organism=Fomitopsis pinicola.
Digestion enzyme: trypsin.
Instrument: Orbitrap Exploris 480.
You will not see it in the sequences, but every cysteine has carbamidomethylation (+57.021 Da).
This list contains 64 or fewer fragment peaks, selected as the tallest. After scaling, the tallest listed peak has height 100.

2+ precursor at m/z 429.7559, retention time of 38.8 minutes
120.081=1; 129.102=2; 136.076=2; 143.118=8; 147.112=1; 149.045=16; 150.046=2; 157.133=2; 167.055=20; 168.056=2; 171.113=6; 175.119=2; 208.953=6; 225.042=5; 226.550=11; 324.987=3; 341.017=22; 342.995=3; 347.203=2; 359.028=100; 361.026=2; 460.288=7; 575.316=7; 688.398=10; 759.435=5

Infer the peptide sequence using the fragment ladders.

In neutral form, the 2+ precursor at m/z 429.7559 has a mass of 857.497 Da.

From the C-terminus, the y series, with water plus one proton (19.018) as its origin:
y1 175.119: +156.101 = R
y3 347.203: +172.084 = a gap that fits A + T (order open)
y4 460.288: +113.085 = L/I
y5 575.316: +115.028 = D
y6 688.398: +113.082 = L/I
y7 759.435: +71.037 = A
Gap from the last y ion to MH+: 99.07 = V

These singly charged ions give only part of the sequence: VALDL<172.084>R. Leu and Ile weigh the same, so both are written L.

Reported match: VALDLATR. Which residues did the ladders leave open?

Gap 172.084 -> AT (172.085)
Calculated mass 857.497 Da; observed 857.497 Da.

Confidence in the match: 99%
What each peak is:
ion	m/z
y_1	175.119
y_3	347.203
y_4	460.288
y_5	575.316
y_6	688.398
y_7	759.435
b_2	171.113
a_2	143.118